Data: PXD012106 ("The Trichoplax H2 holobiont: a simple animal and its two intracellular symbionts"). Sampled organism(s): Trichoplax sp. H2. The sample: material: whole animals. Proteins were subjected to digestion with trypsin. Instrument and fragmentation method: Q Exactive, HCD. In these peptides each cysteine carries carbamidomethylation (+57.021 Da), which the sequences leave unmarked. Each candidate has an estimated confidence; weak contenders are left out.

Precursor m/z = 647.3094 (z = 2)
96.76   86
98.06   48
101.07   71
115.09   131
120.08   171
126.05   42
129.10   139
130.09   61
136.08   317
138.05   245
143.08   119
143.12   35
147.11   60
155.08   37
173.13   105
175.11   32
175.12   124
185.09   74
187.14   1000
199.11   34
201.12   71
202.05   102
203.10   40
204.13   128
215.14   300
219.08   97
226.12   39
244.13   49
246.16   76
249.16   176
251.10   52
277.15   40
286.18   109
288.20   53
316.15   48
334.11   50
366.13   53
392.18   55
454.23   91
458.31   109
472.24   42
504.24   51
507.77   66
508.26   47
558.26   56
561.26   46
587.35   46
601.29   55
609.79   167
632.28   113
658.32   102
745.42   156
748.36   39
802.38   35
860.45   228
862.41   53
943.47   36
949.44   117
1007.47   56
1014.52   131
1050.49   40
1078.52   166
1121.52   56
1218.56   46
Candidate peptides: {"AATTSNFFSYGK": "99%"}
Mods: none
Molecular formula: C59H84N14O19
Theoretical neutral mass: 1292.6037 Da
Precursor error: +0.4 ppm
Cleavages seen: 8 of 11
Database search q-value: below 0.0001
Source protein: B30.2/SPRY domain-containing protein (TRIADDRAFT_61890, B3SC93)
Protein positions: 386-397
Measured neutral mass: 1292.604 Da
Residues whose order the peaks leave open: S9-Y10
What each peak is:
115.09  a2
120.08  imm F
129.10  y1-H2O
130.09  y1-NH3
136.08  imm Y
143.08  b2
147.11  y1
204.13  y2
226.12  b3-H2O
244.13  b3
454.23  y4
748.36  y6
862.41  y7
949.44  y8
1050.49  y9